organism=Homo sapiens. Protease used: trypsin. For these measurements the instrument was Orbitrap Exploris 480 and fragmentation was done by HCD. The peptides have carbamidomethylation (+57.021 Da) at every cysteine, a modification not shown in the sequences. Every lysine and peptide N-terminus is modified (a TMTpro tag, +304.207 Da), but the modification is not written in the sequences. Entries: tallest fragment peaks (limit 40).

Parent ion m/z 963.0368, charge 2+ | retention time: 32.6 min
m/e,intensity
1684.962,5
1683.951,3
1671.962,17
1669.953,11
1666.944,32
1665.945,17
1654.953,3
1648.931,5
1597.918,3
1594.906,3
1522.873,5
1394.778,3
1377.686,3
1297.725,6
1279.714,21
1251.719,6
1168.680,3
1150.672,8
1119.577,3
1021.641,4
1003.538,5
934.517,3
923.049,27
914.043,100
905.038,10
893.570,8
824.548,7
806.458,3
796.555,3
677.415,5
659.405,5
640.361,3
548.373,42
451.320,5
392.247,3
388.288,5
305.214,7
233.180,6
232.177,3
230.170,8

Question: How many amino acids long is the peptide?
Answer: Residue count: 8.

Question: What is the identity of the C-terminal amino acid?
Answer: K, that is, lysine.

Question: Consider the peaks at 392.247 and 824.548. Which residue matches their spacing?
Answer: Spacing 432.301 -> lysine (K) with a TMTpro tag, residue mass 432.302.

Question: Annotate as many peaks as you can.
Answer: 451.320 = y1 +K, 548.373 = y2 +P, 677.415 = y3 +E, 806.458 = y4 +E, 934.517 = y5 +Q, 392.247 = b1 +S, 824.548 = b2 +K, 1377.686 = b6, 659.405 = y3-H2O, 1003.538 = y6-H3PO4, 893.570 = b3-H3PO4, 1150.672 = b5-H3PO4, 1279.714 = b6-H3PO4, 640.361 = b6-H3PO4++, 796.555 = a2, 914.043 = precursor-H3PO4++, 305.214 = tag ion

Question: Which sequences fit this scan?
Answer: SKS(ph)QEEPK (firm)

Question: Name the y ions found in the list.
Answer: y1, y2, y3, y4 and y5.

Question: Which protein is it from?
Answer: Bcl-2-associated transcription factor 1 (BCLAF1, Q9NYF8), residues 181 to 188.

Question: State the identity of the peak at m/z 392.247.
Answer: m/z 392.247 corresponds to b1, i.e. the first residue (S), charge 1+.

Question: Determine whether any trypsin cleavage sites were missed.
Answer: Missed cleavage count: 1; located after K2.